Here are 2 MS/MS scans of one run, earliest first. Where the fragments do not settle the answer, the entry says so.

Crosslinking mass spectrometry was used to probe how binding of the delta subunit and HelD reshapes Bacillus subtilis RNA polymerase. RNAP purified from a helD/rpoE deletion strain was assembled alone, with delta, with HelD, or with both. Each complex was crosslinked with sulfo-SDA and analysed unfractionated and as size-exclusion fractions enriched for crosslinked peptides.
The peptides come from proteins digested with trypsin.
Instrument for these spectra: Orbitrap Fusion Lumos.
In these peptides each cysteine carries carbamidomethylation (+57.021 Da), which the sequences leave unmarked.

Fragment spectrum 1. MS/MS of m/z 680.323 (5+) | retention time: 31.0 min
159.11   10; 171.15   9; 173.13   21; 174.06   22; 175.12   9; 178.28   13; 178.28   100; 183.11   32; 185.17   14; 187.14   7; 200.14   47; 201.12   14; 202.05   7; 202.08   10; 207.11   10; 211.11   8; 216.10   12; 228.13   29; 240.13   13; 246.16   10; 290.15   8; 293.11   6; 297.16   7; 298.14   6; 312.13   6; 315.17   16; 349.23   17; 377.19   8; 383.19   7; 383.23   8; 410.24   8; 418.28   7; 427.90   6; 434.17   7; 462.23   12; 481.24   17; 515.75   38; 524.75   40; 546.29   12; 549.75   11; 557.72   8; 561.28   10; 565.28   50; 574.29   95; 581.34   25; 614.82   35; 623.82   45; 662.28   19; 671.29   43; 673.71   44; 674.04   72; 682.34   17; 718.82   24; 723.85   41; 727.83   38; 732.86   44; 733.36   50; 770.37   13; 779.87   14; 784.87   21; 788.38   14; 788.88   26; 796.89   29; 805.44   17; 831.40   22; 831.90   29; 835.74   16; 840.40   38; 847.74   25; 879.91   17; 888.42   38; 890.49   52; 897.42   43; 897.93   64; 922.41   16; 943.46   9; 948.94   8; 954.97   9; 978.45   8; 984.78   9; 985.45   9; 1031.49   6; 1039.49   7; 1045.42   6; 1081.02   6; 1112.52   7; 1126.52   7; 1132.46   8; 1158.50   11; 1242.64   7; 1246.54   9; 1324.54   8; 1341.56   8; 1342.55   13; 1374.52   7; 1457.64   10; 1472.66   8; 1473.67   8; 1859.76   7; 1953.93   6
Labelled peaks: none made
Top hit: unassigned
Observed mass: 3396.579 Da

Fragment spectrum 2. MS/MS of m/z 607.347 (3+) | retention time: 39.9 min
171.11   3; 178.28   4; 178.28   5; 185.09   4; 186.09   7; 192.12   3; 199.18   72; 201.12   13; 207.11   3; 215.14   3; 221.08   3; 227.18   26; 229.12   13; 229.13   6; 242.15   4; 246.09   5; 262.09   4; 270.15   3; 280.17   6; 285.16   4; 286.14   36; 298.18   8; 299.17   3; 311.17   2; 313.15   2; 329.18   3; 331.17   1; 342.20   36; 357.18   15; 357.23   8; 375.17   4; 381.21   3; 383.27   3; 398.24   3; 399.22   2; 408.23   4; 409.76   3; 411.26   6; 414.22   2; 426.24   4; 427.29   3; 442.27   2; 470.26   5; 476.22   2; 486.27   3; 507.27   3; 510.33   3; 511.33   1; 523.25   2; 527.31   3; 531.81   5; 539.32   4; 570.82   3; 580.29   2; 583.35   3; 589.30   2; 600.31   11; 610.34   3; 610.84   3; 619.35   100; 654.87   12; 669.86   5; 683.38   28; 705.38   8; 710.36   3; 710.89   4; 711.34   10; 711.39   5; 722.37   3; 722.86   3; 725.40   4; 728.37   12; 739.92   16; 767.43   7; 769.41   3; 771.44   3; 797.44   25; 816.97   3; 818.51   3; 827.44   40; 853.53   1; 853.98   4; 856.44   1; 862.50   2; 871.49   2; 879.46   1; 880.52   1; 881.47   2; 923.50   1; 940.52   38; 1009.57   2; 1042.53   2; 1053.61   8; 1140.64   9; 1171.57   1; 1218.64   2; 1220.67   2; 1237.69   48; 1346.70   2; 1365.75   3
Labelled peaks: none made
Top hit: unknown
Observed mass: 1819.019 Da